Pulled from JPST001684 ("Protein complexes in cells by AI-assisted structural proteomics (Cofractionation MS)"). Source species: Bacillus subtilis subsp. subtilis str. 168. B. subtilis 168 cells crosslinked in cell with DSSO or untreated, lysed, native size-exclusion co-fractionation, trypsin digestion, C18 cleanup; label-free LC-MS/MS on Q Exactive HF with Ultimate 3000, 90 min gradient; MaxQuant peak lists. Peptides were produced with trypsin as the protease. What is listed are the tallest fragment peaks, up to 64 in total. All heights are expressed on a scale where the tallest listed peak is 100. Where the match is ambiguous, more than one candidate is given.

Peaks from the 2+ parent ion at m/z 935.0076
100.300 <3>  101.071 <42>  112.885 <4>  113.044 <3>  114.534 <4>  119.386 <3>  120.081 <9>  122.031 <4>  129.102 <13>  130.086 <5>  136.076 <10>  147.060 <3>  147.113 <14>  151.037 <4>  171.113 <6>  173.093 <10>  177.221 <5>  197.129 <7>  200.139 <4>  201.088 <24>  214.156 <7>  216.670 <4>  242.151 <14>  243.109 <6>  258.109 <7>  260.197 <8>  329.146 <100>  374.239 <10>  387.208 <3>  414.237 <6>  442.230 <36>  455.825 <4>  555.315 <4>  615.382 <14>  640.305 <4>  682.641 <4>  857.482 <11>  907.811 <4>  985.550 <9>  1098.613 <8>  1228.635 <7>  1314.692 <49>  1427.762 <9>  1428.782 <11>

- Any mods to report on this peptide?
  Nope.

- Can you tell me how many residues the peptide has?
  Residues: 16.

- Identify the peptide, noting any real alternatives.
  AEQIISEIQNQLQNLK [0.99]

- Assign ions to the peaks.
  101.071: imm Q; 129.102: y1-H2O; 130.086: y1-NH3; 147.113: y1; 173.093: a2; 201.088: b2; 214.156: int. QI-CO; 242.151: int. QI; 243.109: int. QN; 258.109: int. EQ; 260.197: y2; 329.146: b3; 374.239: y3; 414.237: a4; 442.230: b4; 555.315: b5; 615.382: y5; 857.482: y7; 985.550: y8; 1098.613: y9; 1314.692: y11; 1427.762: y12

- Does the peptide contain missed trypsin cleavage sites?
  No missed cleavages.

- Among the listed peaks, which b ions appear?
  b2, b3, b4 and b5.

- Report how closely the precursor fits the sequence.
  theoretical_mz=935.0074; error=+0.2 ppm.